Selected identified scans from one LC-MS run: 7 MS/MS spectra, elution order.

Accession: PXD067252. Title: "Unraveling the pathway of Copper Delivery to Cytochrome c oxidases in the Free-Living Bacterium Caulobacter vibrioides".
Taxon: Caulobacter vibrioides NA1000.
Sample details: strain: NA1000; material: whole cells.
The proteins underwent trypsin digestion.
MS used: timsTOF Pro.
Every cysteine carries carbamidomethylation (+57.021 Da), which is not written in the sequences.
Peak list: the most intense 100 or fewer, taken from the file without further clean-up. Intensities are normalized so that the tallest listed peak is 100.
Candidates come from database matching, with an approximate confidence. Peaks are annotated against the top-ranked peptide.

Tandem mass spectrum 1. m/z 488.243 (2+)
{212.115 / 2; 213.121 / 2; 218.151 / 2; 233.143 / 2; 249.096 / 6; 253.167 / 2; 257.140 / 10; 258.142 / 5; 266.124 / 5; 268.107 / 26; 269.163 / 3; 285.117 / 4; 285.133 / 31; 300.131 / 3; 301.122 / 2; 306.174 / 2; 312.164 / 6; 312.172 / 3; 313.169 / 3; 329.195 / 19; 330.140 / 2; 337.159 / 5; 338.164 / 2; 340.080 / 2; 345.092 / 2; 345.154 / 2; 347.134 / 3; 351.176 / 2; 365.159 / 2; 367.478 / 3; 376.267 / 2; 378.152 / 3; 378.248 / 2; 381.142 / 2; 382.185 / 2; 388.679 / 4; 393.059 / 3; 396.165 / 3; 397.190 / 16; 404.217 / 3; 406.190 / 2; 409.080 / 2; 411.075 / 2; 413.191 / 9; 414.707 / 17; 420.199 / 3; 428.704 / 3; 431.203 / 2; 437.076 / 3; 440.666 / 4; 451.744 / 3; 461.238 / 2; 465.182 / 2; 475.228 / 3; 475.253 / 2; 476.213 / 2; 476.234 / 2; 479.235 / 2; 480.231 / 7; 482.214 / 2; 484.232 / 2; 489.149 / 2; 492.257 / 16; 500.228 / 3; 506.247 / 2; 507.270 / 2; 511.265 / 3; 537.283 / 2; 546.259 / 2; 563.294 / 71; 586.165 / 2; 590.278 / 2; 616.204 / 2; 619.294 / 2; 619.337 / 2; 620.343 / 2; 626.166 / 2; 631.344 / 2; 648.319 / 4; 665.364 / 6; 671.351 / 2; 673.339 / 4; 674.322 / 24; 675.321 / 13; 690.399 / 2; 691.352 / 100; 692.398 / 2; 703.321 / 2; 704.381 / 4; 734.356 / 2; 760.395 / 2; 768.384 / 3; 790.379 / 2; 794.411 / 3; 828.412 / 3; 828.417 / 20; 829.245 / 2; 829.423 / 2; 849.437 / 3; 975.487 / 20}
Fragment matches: 329.195 y3 | 492.257 y4 | 563.294 y5 | 691.352 y6 | 828.412 y7 | 414.707 y7++ | 285.133 b2 | 413.191 b3 | 484.232 b4 | 312.164 y3-NH3 | 475.228 y4-NH3 | 546.259 y5-NH3 | 674.322 y6-NH3 | 406.190 y7-NH3++ | 396.165 b3-NH3 | 257.140 a2 | 479.235 precursor-H2O++ | 266.124 internal HQ | 500.228 internal HQAY | 313.169 y3-NH3 isotope | 675.321 y6-NH3 isotope
Top hit: FHQAYPGR (firm)
Bonds covered: 5 of 7

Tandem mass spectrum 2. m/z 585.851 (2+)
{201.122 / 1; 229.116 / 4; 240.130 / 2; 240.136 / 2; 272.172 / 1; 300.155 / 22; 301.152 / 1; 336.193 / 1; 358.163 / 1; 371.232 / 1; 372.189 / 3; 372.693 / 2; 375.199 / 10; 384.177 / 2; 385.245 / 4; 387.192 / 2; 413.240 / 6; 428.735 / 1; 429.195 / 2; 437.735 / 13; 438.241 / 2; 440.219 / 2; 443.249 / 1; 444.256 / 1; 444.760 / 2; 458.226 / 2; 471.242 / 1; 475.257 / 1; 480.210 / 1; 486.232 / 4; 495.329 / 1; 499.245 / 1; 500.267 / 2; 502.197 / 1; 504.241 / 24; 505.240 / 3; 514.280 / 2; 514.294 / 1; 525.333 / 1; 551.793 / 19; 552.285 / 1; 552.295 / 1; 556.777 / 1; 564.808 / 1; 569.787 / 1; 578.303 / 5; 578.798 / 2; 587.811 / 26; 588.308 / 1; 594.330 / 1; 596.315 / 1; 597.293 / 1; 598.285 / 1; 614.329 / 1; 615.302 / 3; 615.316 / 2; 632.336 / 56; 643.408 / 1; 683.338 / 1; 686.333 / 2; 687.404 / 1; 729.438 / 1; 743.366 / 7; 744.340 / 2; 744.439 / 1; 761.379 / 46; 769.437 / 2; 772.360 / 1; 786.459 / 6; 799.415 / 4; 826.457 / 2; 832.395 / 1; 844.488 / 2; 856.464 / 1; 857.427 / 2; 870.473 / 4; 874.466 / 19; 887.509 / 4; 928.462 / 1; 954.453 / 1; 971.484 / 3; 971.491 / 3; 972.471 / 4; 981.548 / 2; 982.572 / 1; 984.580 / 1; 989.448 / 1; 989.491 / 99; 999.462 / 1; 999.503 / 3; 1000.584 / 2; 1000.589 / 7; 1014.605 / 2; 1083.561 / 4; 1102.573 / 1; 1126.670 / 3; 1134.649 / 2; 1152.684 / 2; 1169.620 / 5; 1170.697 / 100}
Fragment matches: 272.172 y2 | 729.438 y6 | 786.459 y7 | 887.509 y8 | 1000.589 y9 | 385.245 b4 | 769.437 y7-NH3 | 870.473 y8-NH3 | 982.572 y9-H2O | 1170.697 precursor
Top hit: AVITGSTLRPR (good)
Bonds covered: 5 of 10

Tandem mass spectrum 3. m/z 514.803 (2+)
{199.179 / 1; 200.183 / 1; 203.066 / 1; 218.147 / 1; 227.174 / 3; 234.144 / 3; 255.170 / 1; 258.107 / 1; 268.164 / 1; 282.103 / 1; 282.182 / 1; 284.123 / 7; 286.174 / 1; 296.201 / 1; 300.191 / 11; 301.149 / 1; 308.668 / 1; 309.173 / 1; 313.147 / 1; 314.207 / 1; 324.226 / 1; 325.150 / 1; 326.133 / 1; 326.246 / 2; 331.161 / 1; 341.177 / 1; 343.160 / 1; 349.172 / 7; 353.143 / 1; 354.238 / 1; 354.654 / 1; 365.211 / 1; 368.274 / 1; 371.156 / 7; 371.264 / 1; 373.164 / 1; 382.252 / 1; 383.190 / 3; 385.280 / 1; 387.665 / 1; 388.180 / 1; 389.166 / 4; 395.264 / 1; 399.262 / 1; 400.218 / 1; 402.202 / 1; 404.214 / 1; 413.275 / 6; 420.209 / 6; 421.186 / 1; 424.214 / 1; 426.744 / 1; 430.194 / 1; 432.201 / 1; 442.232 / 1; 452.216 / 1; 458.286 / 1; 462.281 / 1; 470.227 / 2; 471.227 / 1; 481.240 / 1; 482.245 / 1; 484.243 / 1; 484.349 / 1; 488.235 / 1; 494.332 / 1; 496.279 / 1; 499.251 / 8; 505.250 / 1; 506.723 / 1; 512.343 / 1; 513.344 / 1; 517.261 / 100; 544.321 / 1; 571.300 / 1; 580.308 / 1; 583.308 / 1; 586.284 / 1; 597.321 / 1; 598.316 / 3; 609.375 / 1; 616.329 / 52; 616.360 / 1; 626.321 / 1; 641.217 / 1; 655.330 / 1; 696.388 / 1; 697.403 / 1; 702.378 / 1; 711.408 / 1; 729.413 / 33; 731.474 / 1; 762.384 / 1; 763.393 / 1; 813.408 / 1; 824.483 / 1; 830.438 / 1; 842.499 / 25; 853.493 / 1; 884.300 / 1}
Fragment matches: 234.144 y2 | 349.172 y3 | 420.209 y4 | 517.261 y5 | 616.329 y6 | 308.668 y6++ | 729.413 y7 | 365.211 y7++ | 842.499 y8 | 300.191 b3 | 413.275 b4 | 512.343 b5 | 331.161 y3-H2O | 402.202 y4-H2O | 499.251 y5-H2O | 598.316 y6-H2O | 711.408 y7-H2O | 824.483 y8-H2O | 462.281 y9-H2O++ | 282.182 b3-H2O | 395.264 b4-H2O | 494.332 b5-H2O | 385.280 a4 | 484.349 a5 | 199.179 internal II-CO | 203.066 internal DS | 227.174 internal II | 268.164 internal VPA | 284.123 internal PAD | 326.246 internal VII | 371.156 internal PADS | 383.190 internal VPAD
Top hit: SVIIVPADSK (firm)
Bonds covered: 7 of 9

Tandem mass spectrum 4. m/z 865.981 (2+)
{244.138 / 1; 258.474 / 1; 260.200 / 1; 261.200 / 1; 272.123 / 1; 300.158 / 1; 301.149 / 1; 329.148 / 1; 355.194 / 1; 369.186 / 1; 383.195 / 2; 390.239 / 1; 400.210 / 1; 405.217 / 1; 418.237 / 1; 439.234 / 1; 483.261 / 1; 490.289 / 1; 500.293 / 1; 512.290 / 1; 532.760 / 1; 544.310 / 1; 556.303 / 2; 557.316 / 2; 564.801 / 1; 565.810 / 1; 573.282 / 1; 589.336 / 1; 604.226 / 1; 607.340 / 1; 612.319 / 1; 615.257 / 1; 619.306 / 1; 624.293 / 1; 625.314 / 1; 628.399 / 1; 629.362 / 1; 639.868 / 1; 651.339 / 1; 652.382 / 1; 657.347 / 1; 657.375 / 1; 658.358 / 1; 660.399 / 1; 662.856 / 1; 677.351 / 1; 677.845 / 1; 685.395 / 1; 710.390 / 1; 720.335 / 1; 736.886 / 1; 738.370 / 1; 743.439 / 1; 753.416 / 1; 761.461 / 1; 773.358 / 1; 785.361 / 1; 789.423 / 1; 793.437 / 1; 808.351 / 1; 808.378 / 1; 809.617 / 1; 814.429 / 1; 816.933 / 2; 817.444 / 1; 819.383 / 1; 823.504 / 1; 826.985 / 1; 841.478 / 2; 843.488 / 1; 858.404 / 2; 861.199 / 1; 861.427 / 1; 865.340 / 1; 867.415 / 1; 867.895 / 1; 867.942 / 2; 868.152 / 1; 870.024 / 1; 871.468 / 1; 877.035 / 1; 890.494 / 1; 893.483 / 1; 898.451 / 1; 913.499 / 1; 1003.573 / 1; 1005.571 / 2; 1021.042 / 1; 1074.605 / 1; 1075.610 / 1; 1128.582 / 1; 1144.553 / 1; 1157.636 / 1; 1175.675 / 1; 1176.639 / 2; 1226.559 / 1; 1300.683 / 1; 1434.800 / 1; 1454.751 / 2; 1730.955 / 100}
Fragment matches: 260.200 y2 | 490.289 y4 | 660.399 y6 | 890.494 y8 | 1003.573 y9 | 1074.605 y10 | 1175.675 y11 | 652.382 y12++ | 556.303 b6 | 657.347 b7 | 841.478 b9 | 1128.582 b12 | 564.801 b12++ | 743.439 y7-H2O | 1157.636 y11-H2O | 710.390 b8-H2O | 662.856 b14-H2O++ | 1454.751 b15-NH3 | 629.362 a7 | 1730.955 precursor
Top hit: VGAAEKTAIETGITELK (good)
Bonds covered: 9 of 16

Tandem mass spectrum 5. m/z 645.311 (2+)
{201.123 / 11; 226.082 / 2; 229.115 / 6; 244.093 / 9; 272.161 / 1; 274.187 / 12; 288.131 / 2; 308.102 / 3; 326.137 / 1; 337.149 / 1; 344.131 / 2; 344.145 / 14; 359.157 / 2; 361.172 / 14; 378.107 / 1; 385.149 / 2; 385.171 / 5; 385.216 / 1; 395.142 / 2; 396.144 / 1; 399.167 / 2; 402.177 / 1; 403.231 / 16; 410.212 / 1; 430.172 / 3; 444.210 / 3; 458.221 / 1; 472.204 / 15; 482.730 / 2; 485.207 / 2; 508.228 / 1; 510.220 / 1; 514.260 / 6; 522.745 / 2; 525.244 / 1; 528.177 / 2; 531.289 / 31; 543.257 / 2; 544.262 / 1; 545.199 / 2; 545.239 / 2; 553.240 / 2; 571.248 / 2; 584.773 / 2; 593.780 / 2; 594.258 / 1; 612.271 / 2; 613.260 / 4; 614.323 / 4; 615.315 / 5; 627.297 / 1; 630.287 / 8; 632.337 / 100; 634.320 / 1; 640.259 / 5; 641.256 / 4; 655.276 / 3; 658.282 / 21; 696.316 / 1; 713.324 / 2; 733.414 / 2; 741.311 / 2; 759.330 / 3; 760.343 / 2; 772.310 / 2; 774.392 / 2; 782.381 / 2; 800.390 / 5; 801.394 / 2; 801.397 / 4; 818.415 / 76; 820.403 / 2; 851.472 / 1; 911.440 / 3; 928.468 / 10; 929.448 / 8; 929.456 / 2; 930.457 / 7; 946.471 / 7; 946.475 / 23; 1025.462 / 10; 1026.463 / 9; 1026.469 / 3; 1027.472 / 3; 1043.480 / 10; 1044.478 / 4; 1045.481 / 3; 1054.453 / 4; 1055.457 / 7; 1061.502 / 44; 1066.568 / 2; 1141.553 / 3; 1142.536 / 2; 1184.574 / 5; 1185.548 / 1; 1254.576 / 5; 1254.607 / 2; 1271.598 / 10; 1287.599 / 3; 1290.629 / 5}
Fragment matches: 274.187 y2 | 403.231 y3 | 531.289 y4 | 632.337 y5 | 818.415 y6 | 946.475 y7 | 1061.502 y8 | 344.145 b3 | 472.204 b4 | 658.282 b5 | 759.330 b6 | 385.216 y3-H2O | 514.260 y4-NH3 | 614.323 y5-H2O | 615.315 y5-NH3 | 928.468 y7-H2O | 929.448 y7-NH3 | 522.745 y8-NH3++ | 326.137 b3-H2O | 201.123 a2 | 444.210 a4 | 630.287 a5 | 244.093 internal DQ | 359.157 internal TQE | 430.172 internal DQW | 543.257 internal LDQW | 545.239 internal WTQE | 930.457 y7-NH3 isotope
Top hit: DLDQWTQEVR (firm)
Bonds covered: 7 of 9

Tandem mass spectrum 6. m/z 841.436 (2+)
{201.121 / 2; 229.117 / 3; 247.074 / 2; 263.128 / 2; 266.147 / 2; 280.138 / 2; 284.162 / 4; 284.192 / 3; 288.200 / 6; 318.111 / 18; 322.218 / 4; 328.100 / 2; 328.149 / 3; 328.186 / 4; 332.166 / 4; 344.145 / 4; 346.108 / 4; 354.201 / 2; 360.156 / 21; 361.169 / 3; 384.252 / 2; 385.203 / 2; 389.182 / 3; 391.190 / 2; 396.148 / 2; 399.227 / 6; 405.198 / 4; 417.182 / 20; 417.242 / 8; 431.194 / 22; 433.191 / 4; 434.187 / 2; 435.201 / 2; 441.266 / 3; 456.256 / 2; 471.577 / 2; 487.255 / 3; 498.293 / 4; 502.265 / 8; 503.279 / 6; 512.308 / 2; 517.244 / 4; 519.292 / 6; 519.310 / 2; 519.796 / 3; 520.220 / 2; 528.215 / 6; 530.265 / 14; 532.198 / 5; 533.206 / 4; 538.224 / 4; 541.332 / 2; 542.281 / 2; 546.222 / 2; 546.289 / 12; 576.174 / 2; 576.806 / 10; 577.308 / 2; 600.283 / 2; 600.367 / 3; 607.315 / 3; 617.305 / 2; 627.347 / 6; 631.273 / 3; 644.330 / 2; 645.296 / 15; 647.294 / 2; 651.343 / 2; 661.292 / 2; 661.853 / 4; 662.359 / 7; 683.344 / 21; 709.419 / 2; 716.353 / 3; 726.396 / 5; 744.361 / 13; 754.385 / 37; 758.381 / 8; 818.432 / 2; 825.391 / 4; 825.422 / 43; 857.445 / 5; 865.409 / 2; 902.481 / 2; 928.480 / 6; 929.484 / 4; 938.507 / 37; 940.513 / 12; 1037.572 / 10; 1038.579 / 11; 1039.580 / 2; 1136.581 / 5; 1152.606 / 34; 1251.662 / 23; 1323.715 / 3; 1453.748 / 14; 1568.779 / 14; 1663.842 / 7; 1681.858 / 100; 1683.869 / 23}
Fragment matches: 288.200 y2 | 417.242 y3 | 546.289 y4 | 683.344 y5 | 754.385 y6 | 825.422 y7 | 938.507 y8 | 1037.572 y9 | 519.292 y9++ | 1152.606 y10 | 576.806 y10++ | 1251.662 y11 | 661.853 y12++ | 1453.748 y13 | 1568.779 y14 | 229.117 b2 | 360.156 b3 | 431.194 b4 | 530.265 b5 | 645.296 b6 | 744.361 b7 | 857.445 b8 | 928.480 b9 | 1136.581 b11 | 201.121 a2 | 332.166 a3 | 1681.858 precursor | 247.074 internal DM | 318.111 internal DMA | 328.186 internal DVL | 399.227 internal DVLA | 417.182 internal DMAV | 519.796 y9++ isotope | 577.308 y10++ isotope | 929.484 b9 isotope | 1038.579 y9 isotope | 1039.580 y9 2nd isotope
Top hit: LDMAVDVLAAHEEIR (firm)
Bonds covered: 13 of 14

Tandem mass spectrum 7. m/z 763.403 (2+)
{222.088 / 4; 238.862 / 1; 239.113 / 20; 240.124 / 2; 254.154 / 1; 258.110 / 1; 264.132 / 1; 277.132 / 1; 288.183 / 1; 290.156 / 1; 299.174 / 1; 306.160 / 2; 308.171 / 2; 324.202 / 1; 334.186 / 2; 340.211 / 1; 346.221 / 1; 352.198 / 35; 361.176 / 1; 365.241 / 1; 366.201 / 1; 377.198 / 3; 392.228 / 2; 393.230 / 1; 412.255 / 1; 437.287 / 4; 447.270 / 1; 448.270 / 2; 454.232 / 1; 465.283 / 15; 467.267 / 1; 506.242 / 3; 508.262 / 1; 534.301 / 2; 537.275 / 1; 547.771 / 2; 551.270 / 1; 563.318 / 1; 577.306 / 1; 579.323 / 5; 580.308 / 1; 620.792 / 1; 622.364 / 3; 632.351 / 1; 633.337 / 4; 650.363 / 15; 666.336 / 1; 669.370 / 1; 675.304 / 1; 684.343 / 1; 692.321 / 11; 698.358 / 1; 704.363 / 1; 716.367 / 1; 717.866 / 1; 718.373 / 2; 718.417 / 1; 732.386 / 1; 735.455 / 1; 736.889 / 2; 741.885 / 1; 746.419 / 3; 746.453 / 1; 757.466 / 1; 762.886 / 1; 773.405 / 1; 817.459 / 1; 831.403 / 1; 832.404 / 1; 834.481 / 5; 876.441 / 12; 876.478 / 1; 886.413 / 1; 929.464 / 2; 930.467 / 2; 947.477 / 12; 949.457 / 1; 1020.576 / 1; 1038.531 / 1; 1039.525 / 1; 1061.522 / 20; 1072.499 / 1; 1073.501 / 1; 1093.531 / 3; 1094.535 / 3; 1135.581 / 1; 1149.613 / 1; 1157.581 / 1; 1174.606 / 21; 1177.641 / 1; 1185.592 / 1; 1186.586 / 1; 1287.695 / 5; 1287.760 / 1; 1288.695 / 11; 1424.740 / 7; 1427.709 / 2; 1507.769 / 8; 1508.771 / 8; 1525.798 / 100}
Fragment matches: 306.160 y2 | 377.198 y3 | 506.242 y4 | 692.321 y5 | 876.441 y7 | 947.477 y8 | 1061.522 y9 | 1174.606 y10 | 1287.695 y11 | 1424.740 y12 | 239.113 b2 | 352.198 b3 | 465.283 b4 | 579.323 b5 | 650.363 b6 | 834.481 b8 | 1020.576 b9 | 1149.613 b10 | 929.464 y8-H2O | 1157.581 y10-NH3 | 704.363 y12-NH3++ | 334.186 b3-H2O | 447.270 b4-H2O | 632.351 b6-H2O | 633.337 b6-NH3 | 746.419 b7-NH3 | 817.459 b8-NH3 | 324.202 a3 | 437.287 a4 | 622.364 a6 | 1525.798 precursor | 299.174 internal LNA | 412.255 internal LLNA | 930.467 y8-H2O isotope
Top hit: THLLNALAWEAMR (firm)
Bonds covered: 10 of 12